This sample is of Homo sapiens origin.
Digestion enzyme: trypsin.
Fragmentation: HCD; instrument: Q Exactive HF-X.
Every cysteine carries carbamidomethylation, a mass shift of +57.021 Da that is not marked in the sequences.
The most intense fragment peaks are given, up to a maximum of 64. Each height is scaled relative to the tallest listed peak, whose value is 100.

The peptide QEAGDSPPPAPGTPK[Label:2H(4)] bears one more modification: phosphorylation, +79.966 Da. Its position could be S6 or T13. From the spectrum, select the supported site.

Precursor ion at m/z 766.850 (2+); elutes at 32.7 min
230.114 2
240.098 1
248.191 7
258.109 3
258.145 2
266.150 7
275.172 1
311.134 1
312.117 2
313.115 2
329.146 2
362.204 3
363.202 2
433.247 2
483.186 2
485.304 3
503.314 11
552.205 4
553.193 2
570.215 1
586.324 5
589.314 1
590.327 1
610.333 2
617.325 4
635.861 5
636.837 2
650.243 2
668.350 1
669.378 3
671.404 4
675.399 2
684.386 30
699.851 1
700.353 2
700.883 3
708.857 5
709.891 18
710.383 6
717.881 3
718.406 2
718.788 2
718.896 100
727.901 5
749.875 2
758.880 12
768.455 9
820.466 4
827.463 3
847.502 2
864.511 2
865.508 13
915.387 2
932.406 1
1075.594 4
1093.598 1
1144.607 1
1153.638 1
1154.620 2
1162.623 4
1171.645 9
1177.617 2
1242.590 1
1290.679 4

Supporting ion data: y5 at 503.314, y8 at 768.455 and y9 at 865.508. Fit: S6, not T13. The site of modification is S6; the peptide is QEAGDS[Phospho]PPPAPGTPK[Label:2H(4)].

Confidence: 0.99
Fragment ions:
* 248.191 = y2
* 503.314 = y5
* 671.404 = y7
* 768.455 = y8
* 865.508 = y9
* 258.109 = b2
* 329.146 = b3
* 485.304 = y5-H2O
* 847.502 = y9-H2O
* 1177.617 = y13-H3PO4
* 589.314 = y13-H3PO4^2
* 240.098 = b2-H2O
* 311.134 = b3-H2O
* 312.117 = b3-NH3
* 483.186 = b5-H2O
* 570.215 = b6-H3PO4
* 932.406 = b10-H3PO4
* 230.114 = a2